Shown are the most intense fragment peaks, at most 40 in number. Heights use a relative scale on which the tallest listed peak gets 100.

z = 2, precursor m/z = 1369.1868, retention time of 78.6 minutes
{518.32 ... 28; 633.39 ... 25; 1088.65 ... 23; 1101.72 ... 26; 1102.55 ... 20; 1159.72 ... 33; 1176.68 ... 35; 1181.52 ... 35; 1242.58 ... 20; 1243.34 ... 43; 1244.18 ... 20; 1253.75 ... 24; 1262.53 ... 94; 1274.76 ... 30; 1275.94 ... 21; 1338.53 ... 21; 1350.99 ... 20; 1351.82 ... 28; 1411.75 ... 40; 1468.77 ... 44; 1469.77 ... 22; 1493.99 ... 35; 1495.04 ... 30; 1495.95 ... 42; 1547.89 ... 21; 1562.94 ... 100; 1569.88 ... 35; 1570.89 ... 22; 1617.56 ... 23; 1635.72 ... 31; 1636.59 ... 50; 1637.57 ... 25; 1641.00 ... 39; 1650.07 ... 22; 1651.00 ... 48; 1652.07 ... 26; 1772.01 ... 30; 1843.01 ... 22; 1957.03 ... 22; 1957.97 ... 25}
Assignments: 518.32 y4 | 633.39 y5 | 1088.65 y9 | 1159.72 y10 | 1274.76 y11 | 1411.75 y12 | 1468.77 y13 | 1569.88 y14 | 1641.00 y15 | 1772.01 y16 | 1843.01 y17 | 1957.03 y18 | 1262.53 y23^2 | 1650.07 b16 | 1275.94 y11 13C | 1469.77 y13 13C | 1570.89 y14 13C | 1957.97 y18 13C
Peptide call: LTPLGLWNAMATGHDAEQVVDVLMR, 90%
Chemical formula: C120H193N33O36S2; Calculated mass: 2736.3727 Da; Mass error: -5.0 ppm; Cleavages seen: 13 of 24; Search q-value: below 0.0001; Species: Cutibacterium granulosum; Neutral mass: 2736.359 Da; Residues whose order the peaks leave open: L1-T2, P3-W7, E17-V20, V22-R25

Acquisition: Organism(s): Cutibacterium granulosum DSM 20700. Digestion: trypsin. The instrument in this experiment was Orbitrap Fusion Lumos; ions were fragmented by CID. Fragment tolerance: 0.5 m/z.